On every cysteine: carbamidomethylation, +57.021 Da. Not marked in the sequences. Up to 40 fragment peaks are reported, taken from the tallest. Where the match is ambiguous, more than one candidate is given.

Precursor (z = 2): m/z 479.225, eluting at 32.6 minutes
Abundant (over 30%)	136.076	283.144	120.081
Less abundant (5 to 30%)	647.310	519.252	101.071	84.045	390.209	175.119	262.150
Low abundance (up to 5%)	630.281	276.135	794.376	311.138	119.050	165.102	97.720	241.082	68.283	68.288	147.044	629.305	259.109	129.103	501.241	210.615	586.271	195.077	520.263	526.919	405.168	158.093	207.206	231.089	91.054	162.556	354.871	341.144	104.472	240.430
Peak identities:
175.119	y1
262.150	y2
390.209	y3
519.252	y4
647.310	y5
794.376	y6
311.138	b2
158.093	y1-NH3
501.241	y4-H2O
629.305	y5-H2O
630.281	y5-NH3
283.144	a2
276.135	int FQ
84.045	immonium E-H2O
101.071	immonium Q
120.081	immonium F
136.076	immonium Y
Interpretation: YFQEQSR
P(correct): 99%
Lower-ranked matches: n/a
Elemental formula: C42H60N12O14
Calculated mass: 956.4352 Da
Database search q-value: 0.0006
From protein: Large ribosomal subunit protein uL30m (CHLRE_05g234659v5, A0A2K3DSP9)
Species: Chlamydomonas reinhardtii
Order not shown by the fragments: none

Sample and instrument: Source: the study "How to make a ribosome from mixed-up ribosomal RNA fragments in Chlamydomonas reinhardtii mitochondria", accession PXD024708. Material from Chlamydomonas reinhardtii was analysed. Enzymatic digestion was performed using trypsin. These spectra were measured on Q Exactive.